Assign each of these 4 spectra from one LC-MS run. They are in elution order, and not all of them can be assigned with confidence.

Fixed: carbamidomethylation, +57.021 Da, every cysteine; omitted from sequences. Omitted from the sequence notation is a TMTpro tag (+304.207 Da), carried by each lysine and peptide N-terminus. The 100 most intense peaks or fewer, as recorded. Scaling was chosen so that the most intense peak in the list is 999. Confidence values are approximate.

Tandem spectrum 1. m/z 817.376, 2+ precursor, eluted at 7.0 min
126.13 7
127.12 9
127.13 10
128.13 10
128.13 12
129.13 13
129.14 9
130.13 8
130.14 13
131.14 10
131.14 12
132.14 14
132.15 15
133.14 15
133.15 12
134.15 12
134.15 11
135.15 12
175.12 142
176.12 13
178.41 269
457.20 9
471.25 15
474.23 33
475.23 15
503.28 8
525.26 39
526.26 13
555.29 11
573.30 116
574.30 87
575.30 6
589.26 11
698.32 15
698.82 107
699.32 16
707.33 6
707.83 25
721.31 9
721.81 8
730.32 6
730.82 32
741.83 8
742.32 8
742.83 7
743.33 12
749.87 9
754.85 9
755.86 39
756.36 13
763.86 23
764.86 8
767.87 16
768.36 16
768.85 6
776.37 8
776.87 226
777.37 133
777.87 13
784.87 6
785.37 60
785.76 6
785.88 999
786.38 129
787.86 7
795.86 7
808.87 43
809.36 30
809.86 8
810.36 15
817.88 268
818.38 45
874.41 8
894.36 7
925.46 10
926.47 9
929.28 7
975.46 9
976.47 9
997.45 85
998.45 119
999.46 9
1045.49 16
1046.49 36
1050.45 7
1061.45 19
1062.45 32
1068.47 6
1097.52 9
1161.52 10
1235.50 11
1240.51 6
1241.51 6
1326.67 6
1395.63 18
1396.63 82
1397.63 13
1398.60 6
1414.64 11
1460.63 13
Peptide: M(+15.99)DATANDVPSDR + a sodium ion in place of a proton (+21.982 Da) (site open)
How sure: 40%
Also possible: something else, 60%
Matched peaks: 175.12: y1; 573.30: y5; 574.30: y5 isotope; 997.45: b7-64; 785.37: prec-64(2+); 525.26: b2-64; 474.23: y4; 1061.45: b7; 1395.63: b11-64; 1045.49: y10; 133.14: tag reporter; 132.15: tag reporter; 475.23: y4 isotope; 132.14: tag reporter; 130.14: tag reporter; 176.12: y1 isotope; 526.26: b2-64 isotope; 129.13: tag reporter; 128.13: tag reporter; 134.15: tag reporter; 135.15: tag reporter; 131.14: tag reporter; 133.15: tag reporter; 743.33: b4-18; 589.26: b2; 555.29: y5-18; 134.15: tag reporter; 131.14: tag reporter; 128.13: tag reporter; 127.13: tag reporter; 129.14: tag reporter; 127.12: tag reporter; 457.20: y4-17; 130.13: tag reporter; 126.13: tag reporter; 575.30: y5 2nd isotope

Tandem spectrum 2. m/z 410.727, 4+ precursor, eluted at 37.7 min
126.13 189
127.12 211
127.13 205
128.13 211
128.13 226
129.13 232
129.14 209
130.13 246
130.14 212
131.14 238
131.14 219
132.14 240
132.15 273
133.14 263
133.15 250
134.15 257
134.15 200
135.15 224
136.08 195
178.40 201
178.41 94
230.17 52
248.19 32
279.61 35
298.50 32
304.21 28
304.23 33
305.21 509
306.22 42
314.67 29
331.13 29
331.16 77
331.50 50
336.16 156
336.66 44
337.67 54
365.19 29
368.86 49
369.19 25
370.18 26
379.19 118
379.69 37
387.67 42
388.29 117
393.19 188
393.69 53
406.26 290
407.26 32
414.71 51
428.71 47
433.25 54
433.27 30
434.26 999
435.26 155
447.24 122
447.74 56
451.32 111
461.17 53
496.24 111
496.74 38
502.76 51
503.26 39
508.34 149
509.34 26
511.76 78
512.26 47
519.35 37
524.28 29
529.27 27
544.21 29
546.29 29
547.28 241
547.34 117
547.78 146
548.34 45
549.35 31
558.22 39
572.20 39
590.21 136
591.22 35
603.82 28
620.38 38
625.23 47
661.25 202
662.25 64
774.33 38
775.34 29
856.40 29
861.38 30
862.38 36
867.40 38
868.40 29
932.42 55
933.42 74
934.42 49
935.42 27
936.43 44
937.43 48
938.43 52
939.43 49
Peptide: EIAEAYLGK with a calcium ion in place of two protons (+37.947 Da); the site is not settled
How sure: 90%
Matched peaks: 434.26: b1; 305.21: tag ion; 406.26: a1; 132.15: tag reporter; 133.14: tag reporter; 134.15: tag reporter; 133.15: tag reporter; 130.13: tag reporter; 547.28: y7(2+); 132.14: tag reporter; 131.14: tag reporter; 129.13: tag reporter; 128.13: tag reporter; 135.15: tag reporter; 131.14: tag reporter; 130.14: tag reporter; 127.12: tag reporter; 128.13: tag reporter; 129.14: tag reporter; 127.13: tag reporter; 134.15: tag reporter; 136.08: Imm-Y; 126.13: tag reporter; 435.26: b1 isotope; 508.34: y2; 547.78: y7(2+) isotope; 547.34: b2; 451.32: y1; 511.76: y6(2+); 502.76: y6-18(2+); 512.26: y6(2+) isotope; 548.34: b2 isotope; 306.22: tag ion isotope; 503.26: y6-18(2+) isotope; 519.35: a2; 407.26: a1 isotope; 549.35: b2 2nd isotope; 856.40: b5; 603.82: y8(2+); 509.34: y2 isotope

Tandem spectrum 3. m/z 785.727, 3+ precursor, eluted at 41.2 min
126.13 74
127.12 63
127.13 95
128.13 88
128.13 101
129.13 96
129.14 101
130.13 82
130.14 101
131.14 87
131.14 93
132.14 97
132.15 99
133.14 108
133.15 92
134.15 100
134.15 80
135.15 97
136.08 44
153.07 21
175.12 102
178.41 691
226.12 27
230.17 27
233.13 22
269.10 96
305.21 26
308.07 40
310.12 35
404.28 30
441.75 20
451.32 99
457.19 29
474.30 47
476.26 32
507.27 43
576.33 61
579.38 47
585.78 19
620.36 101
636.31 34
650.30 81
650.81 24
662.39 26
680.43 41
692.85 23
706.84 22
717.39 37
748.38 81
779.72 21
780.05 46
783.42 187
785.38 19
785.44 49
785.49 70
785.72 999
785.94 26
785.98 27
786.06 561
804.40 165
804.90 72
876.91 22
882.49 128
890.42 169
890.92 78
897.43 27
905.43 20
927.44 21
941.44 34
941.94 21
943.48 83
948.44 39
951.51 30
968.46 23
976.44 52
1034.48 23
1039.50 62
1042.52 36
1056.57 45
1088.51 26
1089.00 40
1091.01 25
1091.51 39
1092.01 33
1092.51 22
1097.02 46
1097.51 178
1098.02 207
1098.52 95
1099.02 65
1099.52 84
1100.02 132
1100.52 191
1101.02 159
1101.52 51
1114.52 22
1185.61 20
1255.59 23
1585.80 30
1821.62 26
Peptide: VGDGDLSAEEIPENEVSLR with a sodium ion in place of a proton (+21.982 Da) (unlocalised)
How sure: 90%
Matched peaks: 785.72: prec(3+); 786.06: prec(3+) isotope; 890.42: y16(2+); 804.40: y14(2+); 133.14: tag reporter; 175.12: y1; 128.13: tag reporter; 129.14: tag reporter; 130.14: tag reporter; 134.15: tag reporter; 132.15: tag reporter; 135.15: tag reporter; 132.14: tag reporter; 129.13: tag reporter; 127.13: tag reporter; 131.14: tag reporter; 133.15: tag reporter; 128.13: tag reporter; 131.14: tag reporter; 943.48: y8; 130.13: tag reporter; 748.38: b5; 134.15: tag reporter; 890.92: y16(2+) isotope; 126.13: tag reporter; 804.90: y14(2+) isotope; 127.12: tag reporter; 576.33: b3; 976.44: y18(2+); 474.30: y4; 780.05: prec-17(3+); 1056.57: y9; 717.39: y6; 404.28: b1; 305.21: tag ion; 779.72: prec-18(3+); 1185.61: y10

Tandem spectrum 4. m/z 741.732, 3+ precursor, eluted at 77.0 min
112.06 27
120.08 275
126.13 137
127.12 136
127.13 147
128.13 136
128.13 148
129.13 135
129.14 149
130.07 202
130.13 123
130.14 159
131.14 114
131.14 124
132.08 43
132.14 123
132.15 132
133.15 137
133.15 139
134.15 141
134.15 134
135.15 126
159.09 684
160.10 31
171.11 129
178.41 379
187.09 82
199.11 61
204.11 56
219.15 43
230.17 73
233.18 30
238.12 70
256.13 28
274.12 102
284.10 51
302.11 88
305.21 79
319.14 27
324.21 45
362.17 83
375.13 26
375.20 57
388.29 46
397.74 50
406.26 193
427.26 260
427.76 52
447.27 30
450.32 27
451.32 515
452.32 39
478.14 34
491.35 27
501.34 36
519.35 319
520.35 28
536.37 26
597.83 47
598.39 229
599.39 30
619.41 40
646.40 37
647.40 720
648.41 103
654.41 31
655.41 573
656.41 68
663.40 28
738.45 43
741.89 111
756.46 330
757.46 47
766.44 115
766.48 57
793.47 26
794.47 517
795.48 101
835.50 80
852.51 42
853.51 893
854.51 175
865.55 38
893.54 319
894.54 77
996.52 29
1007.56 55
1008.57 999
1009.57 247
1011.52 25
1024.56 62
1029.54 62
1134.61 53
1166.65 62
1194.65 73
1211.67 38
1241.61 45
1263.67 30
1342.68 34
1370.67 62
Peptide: TIQFVDW(+15.99)CPTGFK
How sure: 75%
Also possible: something else, 25%
Matched peaks: 1008.57: b6; 853.51: y5; 647.40: b3; 159.09: Imm-W; 655.41: y3; 794.47: b4; 451.32: y1; 756.46: y4; 519.35: b2; 893.54: b5; 120.08: Imm-F; 427.26: y5(2+); 1009.57: b6 isotope; 598.39: y2; 406.26: b1; 854.51: y5 isotope; 130.14: tag reporter; 129.14: tag reporter; 128.13: tag reporter; 127.13: tag reporter; 134.15: tag reporter; 133.15: tag reporter; 133.15: tag reporter; 126.13: tag reporter; 127.12: tag reporter; 128.13: tag reporter; 129.13: tag reporter; 134.15: tag reporter; 132.15: tag reporter; 171.11: PT-28 internal; 135.15: tag reporter; 131.14: tag reporter; 130.13: tag reporter; 132.14: tag reporter; 131.14: tag reporter; 648.41: b3 isotope; 795.48: b4 isotope; 362.17: FVD internal; 835.50: y5-18; 305.21: tag ion; 894.54: b5 isotope; 238.12: PTG-18 internal; 656.41: y3 isotope; 1370.67: b8; 199.11: PT internal; 375.20: QFV internal; 766.48: a4; 427.76: y5(2+) isotope; 757.46: y4 isotope; 738.45: y4-18; 619.41: a3; 452.32: y1 isotope; 865.55: a5; 501.34: b2-18; 478.14: DW(+15.99)C internal; 1342.68: a8; 160.10: Imm-W isotope; 599.39: y2 isotope; 996.52: y6-17; 256.13: PTG internal; 520.35: b2 isotope; 491.35: a2

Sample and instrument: The biological material was derived from Homo sapiens. Digestion was done with trypsin. Precursors were fragmented using HCD; instrument: Orbitrap Fusion Lumos.